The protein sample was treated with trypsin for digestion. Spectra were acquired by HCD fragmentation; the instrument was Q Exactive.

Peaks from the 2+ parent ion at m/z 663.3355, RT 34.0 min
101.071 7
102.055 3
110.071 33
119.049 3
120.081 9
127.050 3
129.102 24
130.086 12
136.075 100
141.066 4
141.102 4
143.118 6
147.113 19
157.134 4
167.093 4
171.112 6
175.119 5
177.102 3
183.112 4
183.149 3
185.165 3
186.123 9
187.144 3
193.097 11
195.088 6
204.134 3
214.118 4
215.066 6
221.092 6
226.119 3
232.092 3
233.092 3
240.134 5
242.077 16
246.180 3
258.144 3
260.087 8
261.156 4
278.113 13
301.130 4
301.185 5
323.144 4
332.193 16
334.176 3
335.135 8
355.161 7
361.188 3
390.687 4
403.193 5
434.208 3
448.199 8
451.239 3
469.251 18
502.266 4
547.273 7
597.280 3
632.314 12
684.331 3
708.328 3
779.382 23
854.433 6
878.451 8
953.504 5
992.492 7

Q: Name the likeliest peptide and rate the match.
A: LGYNVFYHGQK
P(correct): 99%

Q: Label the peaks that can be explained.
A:
136.075,Y immonium
110.071,H immonium
129.102,y1-H2O+
779.382,y6+
147.113,y1+
469.251,y4+
332.193,y3+
278.113,internal-YN
632.314,y5+
130.086,y1-NH3+
193.097,internal-GY-CO
120.081,F immonium
186.123,internal-NV-CO
335.135,internal-GYN
878.451,y7+
448.199,internal-FYH
992.492,y8+
101.071,Q immonium
171.112,b2+
143.118,a2+
195.088,internal-HG
221.092,internal-GY
167.093,internal-HG-CO
301.130,internal-YH
323.144,internal-HGQ
214.118,internal-NV
451.239,y4-H2O+
334.176,b3+
258.144,y2-NH3+
361.188,internal-NVF